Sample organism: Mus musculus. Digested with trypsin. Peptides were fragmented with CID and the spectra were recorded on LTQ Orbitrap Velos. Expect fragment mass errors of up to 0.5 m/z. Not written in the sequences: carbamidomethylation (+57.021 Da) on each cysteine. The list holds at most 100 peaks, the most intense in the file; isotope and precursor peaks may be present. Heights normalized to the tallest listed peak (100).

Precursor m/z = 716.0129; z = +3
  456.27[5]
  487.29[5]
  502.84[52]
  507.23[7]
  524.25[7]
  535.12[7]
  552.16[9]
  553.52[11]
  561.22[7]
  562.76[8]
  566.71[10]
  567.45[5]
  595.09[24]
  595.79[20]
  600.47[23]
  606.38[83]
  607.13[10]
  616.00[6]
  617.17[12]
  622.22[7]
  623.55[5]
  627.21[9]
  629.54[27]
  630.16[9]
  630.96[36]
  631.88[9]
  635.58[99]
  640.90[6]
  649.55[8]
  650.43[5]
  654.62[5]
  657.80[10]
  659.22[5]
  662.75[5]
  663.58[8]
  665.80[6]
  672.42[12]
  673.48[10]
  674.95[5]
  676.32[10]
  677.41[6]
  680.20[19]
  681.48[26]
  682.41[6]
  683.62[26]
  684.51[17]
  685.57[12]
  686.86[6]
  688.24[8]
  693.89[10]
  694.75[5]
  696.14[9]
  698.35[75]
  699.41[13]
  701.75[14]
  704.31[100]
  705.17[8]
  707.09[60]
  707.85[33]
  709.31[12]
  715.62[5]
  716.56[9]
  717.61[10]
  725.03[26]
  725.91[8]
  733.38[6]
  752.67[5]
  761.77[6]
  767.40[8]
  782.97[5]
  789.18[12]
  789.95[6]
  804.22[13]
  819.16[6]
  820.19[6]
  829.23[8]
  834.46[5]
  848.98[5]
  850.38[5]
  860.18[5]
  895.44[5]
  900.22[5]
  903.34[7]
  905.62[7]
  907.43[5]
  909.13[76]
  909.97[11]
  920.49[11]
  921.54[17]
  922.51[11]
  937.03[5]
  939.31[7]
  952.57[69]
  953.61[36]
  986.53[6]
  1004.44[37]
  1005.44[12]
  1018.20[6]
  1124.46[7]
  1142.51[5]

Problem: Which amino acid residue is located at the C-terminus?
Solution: Arginine (R)

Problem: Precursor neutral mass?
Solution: Taking the proton mass 1.00728 off the m/z and then multiplying by 3 gives 2145.017 Da.

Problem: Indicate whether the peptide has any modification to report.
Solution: Affirmative: methylation on E5.

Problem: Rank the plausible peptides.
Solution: ELSPE[+14.0157]QSTAGKPSDGSSALDR
Chance of being right: 0.90
Other candidates: none close

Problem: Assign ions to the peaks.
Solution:
561.22: y5
907.43: y9
1004.44: y10
502.84: y10(2+)
566.71: y11(2+)
595.79: y12(2+)
630.96: y13(2+)
681.48: y14(2+)
725.03: y15(2+)
789.18: y16(2+)
909.13: y18(2+)
606.38: y18(3+)
952.57: y19(2+)
635.58: y19(3+)
698.35: b6
1142.51: b11
456.27: y4-H2O
767.40: b7-H2O
699.41: b6 iso1
1005.44: y10 iso1

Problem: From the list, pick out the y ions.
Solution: y5, y9, y10, y11, y12, y13, y14, y15, y16, y18 and y19.

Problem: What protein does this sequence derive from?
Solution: Guanine nucleotide-binding protein-like 3 (Gnl3, Q8CI11), residues 503 to 523.

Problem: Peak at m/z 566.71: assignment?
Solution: The peak at m/z 566.71 belongs to y11(2+), i.e. the last 11 residues (KPSDGSSALDR), charge 2+.